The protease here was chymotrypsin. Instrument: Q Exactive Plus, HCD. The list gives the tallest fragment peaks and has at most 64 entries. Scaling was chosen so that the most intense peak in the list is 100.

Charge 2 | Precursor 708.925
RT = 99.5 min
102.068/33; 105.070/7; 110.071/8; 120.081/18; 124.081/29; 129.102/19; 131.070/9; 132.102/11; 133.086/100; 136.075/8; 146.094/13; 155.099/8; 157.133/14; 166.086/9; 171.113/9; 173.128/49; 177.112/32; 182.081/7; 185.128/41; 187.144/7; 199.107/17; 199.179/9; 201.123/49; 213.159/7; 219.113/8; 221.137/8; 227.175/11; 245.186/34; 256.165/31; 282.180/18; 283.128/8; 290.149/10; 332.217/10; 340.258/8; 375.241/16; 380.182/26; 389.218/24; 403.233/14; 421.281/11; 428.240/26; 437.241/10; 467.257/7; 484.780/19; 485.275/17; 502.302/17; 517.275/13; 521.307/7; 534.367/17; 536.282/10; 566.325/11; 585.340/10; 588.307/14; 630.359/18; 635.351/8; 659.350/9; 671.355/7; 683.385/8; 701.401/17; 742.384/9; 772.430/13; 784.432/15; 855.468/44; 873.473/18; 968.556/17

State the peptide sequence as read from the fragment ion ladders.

In neutral form, the 2+ precursor at m/z 708.925 has a mass of 1415.835 Da.

y series, reading in from the C-terminus, initial value water plus a proton (19.018):
y1 132.102: +113.084 = L/I
y2 245.186: +113.084 = L/I
y3 332.217: +87.031 = S
From the end of the y ladder to the whole peptide (MH+): 1084.63 = a gap that this step does not resolve

Here is the b series, read from the N-terminus and starting from a proton (1.007):
b2 185.128: +184.121 = a gap, perhaps A + L/I
b3 256.165: +71.037 = A
b4 403.233: +147.068 = F
b5 502.302: +99.069 = V
b ion 630.359: +128.057 = a gap, perhaps Q, or A + G
b ion 701.401: +71.042 = A
b ion 772.430: +71.029 = A
b ion 873.473: +101.043 = T

From b 873.473, y 332.217 and the neutral mass: 212.16 = a gap, perhaps L/I + V

The steps fix <184.121>AFV<128.057>AAT<212.16>SLL, where a mass stands for residues that they leave open. Each L may be isoleucine.

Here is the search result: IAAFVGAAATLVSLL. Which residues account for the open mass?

184.121 Da is IA, whose residues add up to 184.121.
128.057 Da is GA, whose residues add up to 128.059.
212.16 Da is LV, whose residues add up to 212.152.
Whole peptide: calculated 1415.839 Da, measured 1415.835.

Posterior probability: 0.99
Peak annotations:
- 120.081: imm. F
- 132.102: y1
- 157.133: a2
- 185.128: b2
- 227.175: y2-H2O
- 245.186: y2
- 256.165: b3
- 290.149: int AAF
- 332.217: y3
- 375.241: a4
- 389.218: int AAFV
- 403.233: b4
- 502.302: b5
- 630.359: b7
- 683.385: b8-H2O
- 701.401: b8
- 772.430: b9
- 855.468: b10-H2O
- 873.473: b10
- 968.556: b11-H2O